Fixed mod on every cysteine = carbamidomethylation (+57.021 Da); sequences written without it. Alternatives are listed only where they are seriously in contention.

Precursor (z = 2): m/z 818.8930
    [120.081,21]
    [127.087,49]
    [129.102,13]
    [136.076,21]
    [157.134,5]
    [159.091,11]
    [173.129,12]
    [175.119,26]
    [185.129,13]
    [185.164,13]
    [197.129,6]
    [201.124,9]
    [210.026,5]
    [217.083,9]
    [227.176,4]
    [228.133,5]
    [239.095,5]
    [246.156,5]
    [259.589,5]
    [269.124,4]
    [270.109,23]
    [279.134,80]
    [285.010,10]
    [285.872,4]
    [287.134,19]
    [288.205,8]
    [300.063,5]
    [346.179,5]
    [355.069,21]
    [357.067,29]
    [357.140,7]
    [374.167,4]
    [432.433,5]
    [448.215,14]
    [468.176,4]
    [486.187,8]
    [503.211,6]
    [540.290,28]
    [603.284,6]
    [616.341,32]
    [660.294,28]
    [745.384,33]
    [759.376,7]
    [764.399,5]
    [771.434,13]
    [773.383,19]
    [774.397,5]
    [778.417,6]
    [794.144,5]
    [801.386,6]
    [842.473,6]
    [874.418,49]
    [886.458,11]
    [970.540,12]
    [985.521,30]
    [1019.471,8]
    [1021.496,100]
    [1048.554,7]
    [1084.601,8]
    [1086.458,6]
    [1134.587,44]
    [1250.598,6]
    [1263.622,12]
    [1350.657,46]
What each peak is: y1+ +R at 175.119 | y2+ +I at 288.205 | y6+ at 616.341 | y7+ +E at 745.384 | y8+ +E at 874.418 | y9+ +F at 1021.496 | y10+ +L at 1134.587 | y11+ +E at 1263.622 | y12+ +S at 1350.657 | b2+ +DK[Carbamyl] at 287.134 | b3+ +S at 374.167 | b4+ +E at 503.211 | b2-H2O+ at 269.124 | b2-NH3+ at 270.109 | b3-NH3+ at 357.140 | b4-NH3+ at 486.187 | internal-SE at 217.083 | immonium F at 120.081
Proposed sequence: DK[Carbamyl]SELFEEGGDVIR (prob. 75%) or [Carbamyl]-DKSELFEEGGDVIR (prob. 10%)

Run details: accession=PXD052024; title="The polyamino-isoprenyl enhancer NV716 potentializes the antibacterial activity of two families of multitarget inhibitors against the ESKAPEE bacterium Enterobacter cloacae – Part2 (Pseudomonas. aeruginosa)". Material from Pseudomonas aeruginosa BWHPSA046 was analysed. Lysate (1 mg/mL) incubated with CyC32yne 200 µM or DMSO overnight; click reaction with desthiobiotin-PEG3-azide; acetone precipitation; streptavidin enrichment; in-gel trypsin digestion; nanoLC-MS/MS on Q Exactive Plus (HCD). The sample: strain: PAO1; material: total cell lysate; extract: streptavidin enrichment of desthiobiotin-clicked proteins. Enzyme: trypsin. The instrument in this experiment was Q Exactive Plus. Where isotope peaks gave a fragment's charge, it was converted to its singly charged m/z.